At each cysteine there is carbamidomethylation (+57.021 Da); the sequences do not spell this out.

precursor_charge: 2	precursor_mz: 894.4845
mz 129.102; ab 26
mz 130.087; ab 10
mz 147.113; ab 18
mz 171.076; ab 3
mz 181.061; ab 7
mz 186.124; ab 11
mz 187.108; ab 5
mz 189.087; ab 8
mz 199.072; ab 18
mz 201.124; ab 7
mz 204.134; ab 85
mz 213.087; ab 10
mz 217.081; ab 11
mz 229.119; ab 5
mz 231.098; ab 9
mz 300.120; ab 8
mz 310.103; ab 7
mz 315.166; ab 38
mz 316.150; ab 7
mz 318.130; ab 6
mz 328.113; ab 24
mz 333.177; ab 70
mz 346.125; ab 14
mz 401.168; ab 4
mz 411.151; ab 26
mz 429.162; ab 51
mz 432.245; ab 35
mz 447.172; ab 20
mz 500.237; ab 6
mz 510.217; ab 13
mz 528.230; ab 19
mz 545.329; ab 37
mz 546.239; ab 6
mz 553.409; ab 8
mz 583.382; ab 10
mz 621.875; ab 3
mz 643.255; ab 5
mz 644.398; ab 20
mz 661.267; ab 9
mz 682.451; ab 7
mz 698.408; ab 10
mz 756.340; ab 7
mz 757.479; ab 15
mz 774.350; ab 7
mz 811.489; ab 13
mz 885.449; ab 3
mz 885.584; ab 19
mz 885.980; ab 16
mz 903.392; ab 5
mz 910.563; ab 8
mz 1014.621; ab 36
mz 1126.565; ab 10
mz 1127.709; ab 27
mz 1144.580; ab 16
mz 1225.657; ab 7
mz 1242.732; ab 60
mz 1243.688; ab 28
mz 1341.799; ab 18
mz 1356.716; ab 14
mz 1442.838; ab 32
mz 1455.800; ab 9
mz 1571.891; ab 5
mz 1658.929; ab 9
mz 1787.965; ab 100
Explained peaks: 129.102 y1-H2O, 130.087 y1-NH3, 147.113 y1, 186.124 y2-H2O, 187.108 y2-NH3, 189.087 a2, 199.072 b2-H2O, 201.124 internal-TV, 204.134 y2, 213.087 internal-ET-H2O, 217.081 b2, 229.119 internal-DL, 231.098 internal-ET, 315.166 y3-H2O, 316.150 y3-NH3, 318.130 a3, 328.113 b3-H2O, 333.177 y3, 346.125 b3, 429.162 b4-H2O, 432.245 y4, 447.172 b4, 528.230 b5-H2O, 545.329 y5, 546.239 b5, 621.875 y11++, 643.255 b6-H2O, 644.398 y6, 661.267 b6, 756.340 b7-H2O, 757.479 y7, 774.350 b7, 885.584 y8, 885.980 precursor-NH3++, 903.392 b8, 1014.621 y9, 1126.565 b10-H2O, 1127.709 y10, 1144.580 b10, 1242.732 y11, 1341.799 y12, 1356.716 b12, 1442.838 y13, 1455.800 b13, 1571.891 y14, 1658.929 y15, 1787.965 precursor
Peptide matches:
- ESETVDLEKLVLVEGK 0.99
Calculated mass: 1786.9564 Da | Intensity explained: 86% | Protein: Exosome complex component Rrp42 (ecx2, A0A060HBQ2) | Position in protein: 120-135 | Organism: Nitrososphaera viennensis | Residues whose order the peaks leave open: none

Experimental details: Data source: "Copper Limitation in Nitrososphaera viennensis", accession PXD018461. The sample material stems from Nitrososphaera viennensis EN76. Sample details: strain: EN76; material: cells; treatment: copper limitation (TETA chelator); time: 13 days; extract: TRIzol protein extract. Enzyme: trypsin. Acquired on Q Exactive Plus. Fragment peaks have been charge-reduced to 1+ wherever their charge could be determined.